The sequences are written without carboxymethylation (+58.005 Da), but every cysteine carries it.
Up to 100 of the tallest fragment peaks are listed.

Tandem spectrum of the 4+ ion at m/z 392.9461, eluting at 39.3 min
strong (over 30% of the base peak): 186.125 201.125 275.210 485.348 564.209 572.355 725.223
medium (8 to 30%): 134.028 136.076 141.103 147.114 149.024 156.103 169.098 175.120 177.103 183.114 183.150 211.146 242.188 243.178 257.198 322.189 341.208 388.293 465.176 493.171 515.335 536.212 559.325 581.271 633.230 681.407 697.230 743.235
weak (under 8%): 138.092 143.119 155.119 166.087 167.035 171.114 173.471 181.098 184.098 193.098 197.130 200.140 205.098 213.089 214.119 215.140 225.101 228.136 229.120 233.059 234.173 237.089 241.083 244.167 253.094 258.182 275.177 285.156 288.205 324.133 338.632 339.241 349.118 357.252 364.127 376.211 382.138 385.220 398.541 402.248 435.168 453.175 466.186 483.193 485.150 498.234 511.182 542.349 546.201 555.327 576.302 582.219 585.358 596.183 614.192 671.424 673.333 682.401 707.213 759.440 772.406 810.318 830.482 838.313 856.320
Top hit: DLEEDHACIPIKK
Reliability: firm, 99%
Monoisotopic mass: 1567.7552 Da | Precursor mass error: +0.1 ppm | Share of listed intensity explained: 27% | Protein's organism: Mus musculus | Precursor neutral mass: 1567.755 Da | Order not shown by the fragments: D1-L2, E3-H6, C8-I9
Fragment ions: 147.114 -> y1+ | 201.125 -> a2+ | 229.120 -> b2+ | 243.178 -> y4++ | 257.198 -> y2-H2O+ | 258.182 -> y2-NH3+ | 275.210 -> y2+ | 324.133 -> int(DHA) | 339.241 -> int(PIK) | 364.127 -> int(EDH-H2O) | 382.138 -> int(EDH) | 388.293 -> y3+ | 453.175 -> int(EDHA) | 485.150 -> int(DHAC) | 485.348 -> y4+ | 511.182 -> int(EEDH) | 759.440 -> y6+ | 830.482 -> y7+

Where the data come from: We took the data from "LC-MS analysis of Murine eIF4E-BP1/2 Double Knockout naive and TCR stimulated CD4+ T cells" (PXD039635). The sample derives from Mus musculus. Sample details: material: CD4+ T cells. Digestion was done with trypsin. MS/MS acquired on Orbitrap Fusion.